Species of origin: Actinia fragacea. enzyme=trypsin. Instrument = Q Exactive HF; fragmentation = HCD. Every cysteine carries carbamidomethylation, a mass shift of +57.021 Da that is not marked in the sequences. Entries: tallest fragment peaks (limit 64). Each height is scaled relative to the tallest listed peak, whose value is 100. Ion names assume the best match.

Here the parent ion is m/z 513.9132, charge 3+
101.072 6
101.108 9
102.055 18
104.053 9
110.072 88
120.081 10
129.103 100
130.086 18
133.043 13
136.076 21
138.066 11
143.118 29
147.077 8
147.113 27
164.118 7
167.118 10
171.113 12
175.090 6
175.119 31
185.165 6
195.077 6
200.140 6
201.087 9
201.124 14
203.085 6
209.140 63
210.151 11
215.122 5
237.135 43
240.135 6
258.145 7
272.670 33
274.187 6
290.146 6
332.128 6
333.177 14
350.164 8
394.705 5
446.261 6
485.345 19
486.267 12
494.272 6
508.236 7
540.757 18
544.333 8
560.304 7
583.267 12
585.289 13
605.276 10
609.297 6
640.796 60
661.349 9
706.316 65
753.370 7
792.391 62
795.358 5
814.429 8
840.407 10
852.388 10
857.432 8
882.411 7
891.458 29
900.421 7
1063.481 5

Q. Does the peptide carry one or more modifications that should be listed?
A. No, nothing to report.

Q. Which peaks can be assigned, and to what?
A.
175.12  y1
274.19  y2
544.33  y4
272.67  y4^2+
394.71  y6^2+
540.76  y8^2+
605.28  y9^2+
640.80  y10^2+
706.32  y11^2+
900.42  y7-NH3
1063.48  y8-NH3
101.11  a1
508.24  parent-NH3^3+
332.13  int(MAE)
102.06  E immonium
104.05  M immonium
136.08  Y immonium

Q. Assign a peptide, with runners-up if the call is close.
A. KMAEYEEDNRVR
Probability correct: 0.99
Likely co-fragmented peptide: HVMTNLGEK [z=2] - y1 147.11, b2 237.14, y3 333.18, y4 446.26, y5 560.30, b5 583.27, y6 661.35, b7 753.37, y7 792.39, b8 882.41, y8 891.46